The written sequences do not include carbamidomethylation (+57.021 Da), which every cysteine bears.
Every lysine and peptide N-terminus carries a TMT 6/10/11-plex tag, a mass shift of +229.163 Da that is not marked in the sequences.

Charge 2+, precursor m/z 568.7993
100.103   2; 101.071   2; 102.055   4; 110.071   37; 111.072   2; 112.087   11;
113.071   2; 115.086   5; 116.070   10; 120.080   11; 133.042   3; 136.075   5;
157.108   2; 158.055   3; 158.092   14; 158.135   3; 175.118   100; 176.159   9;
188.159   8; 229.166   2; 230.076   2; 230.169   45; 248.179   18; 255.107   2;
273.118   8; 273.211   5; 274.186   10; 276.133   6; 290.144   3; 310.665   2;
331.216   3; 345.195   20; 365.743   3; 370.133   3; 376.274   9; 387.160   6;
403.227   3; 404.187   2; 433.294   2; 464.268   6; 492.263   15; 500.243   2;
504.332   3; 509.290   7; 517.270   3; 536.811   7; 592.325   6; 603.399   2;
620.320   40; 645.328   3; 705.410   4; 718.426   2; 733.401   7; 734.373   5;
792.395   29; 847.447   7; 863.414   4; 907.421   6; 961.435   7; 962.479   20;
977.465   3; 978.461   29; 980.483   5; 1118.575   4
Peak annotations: 175.118 is y1 | 290.144 is y2 | 404.187 is y3 | 517.270 is y4 | 645.328 is y5 | 792.395 is y6 | 345.195 is b1 | 492.263 is b2 | 620.320 is b3 | 733.401 is b4 | 847.447 is b5 | 962.479 is b6 | 157.108 is y1-H2O | 158.092 is y1-NH3 | 273.118 is y2-NH3 | 387.160 is y3-NH3 | 500.243 is y4-NH3 | 464.268 is a2 | 592.325 is a3 | 705.410 is a4 | 230.076 is int ND | 276.133 is int FQ | 101.071 is imm Q | 112.087 is imm R-NH3 | 120.080 is imm F | 230.169 is intact tag
Shortlist:
* DFQINDR [near certain]
Chemical formula: C46[13C]4H78N13[15N]O16
Precursor error: +1.4 ppm
Explained intensity: 61%
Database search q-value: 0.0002
Precursor neutral mass: 1135.584 Da

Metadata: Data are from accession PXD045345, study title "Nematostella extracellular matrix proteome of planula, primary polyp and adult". The sample under study is from Nematostella vectensis. The sample: material: decellularized mesoglea (extracellular matrix). The protein sample was treated with trypsin for digestion. Tandem mass spectra were obtained on Q Exactive.